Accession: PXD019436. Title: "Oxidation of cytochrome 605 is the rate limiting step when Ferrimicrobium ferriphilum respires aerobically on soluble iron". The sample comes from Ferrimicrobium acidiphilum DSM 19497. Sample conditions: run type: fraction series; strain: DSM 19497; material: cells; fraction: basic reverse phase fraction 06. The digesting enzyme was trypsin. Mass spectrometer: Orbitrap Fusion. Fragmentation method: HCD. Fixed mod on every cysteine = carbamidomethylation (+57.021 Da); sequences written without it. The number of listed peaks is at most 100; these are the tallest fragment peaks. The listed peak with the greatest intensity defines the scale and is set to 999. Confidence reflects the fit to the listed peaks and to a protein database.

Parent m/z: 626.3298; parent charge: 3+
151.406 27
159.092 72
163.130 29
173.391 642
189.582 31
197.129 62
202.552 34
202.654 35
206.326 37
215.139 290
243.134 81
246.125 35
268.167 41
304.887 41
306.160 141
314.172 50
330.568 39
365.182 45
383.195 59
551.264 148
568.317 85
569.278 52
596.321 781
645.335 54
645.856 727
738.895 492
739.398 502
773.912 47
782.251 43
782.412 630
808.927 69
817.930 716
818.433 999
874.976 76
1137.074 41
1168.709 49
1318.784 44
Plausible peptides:
* ELASWVGSVFRPIQ[+0.9840]MR	high
Theoretical neutral mass: 1875.9665 Da | Precursor mass error: +0.5 ppm | Explained intensity: 78% | Bond coverage: 7 of 15 | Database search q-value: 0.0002 | Source protein: SEC-C motif protein (FEAC_18260, A0A0D8FU32) | Location: 617-632 | Stretches of unproven order: E1-L2, G7-R11, P12-Q14, M15-R16
Fragment annotation:
159.092,Imm-W
215.139,a2
243.134,b2
306.160,y2
314.172,b3
383.195,b4-H2O
569.278,b5-H2O
596.321,y10++
645.335,y5
645.856,y11++
738.895,y12++
739.398,y12++ isotope
782.412,y13++
808.927,y14-H2O++
817.930,y14++
818.433,y14++ isotope